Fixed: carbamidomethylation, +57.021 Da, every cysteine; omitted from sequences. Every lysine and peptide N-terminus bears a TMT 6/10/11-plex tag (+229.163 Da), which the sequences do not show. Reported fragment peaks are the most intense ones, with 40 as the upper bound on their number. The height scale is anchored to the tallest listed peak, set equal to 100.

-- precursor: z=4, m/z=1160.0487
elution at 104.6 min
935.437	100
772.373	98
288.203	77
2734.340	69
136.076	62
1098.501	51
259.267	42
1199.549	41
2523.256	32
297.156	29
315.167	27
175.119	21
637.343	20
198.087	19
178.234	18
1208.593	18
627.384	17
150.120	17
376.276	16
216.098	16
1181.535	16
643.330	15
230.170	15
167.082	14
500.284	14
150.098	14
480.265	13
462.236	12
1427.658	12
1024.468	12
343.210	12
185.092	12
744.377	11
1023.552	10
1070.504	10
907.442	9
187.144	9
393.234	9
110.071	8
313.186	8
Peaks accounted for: {"y1": 175.119, "y2": 288.203, "y4": 500.284, "y5": 637.343, "y8": 1024.468, "y10": 1208.593, "b1": 393.234, "b2": 480.265, "b3": 643.330, "b4": 772.373, "b5": 935.437, "b6": 1098.501, "b7": 1199.549, "b9": 1427.658, "y23-CH4SO": 2734.340, "b7-H2O": 1181.535, "a4": 744.377, "a5": 907.442, "a6": 1070.504, "internal-PS-H2O": 167.082, "internal-PS": 185.092, "Imm-H": 110.071, "Imm-Y": 136.076, "tag ion": 230.170}
Proposed peptides:
#1 YSYEYYTLDEPSVPDAEYDRLM(+15.99)QELIAIEEEHPDLR (90%)
Theoretical neutral mass: 4636.1682 Da
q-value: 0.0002
Protein's organism: Bacillus subtilis
Neutral mass: 4636.166 Da
Residues the ladder does not order: L8-D9, E10-I26, A27-I28, P33-D34

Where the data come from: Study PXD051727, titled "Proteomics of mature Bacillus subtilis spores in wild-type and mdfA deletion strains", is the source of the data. Species sampled: Bacillus subtilis PY79. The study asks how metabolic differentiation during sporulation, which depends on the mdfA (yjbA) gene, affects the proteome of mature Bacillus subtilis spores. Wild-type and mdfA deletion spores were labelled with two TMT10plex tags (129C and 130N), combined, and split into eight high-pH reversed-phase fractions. Conditions of this sample: strain: PY79; material: mature spores; extract: high pH reversed-phase peptide fraction; fraction: 2. The proteins underwent trypsin digestion. The instrument used was Orbitrap Fusion.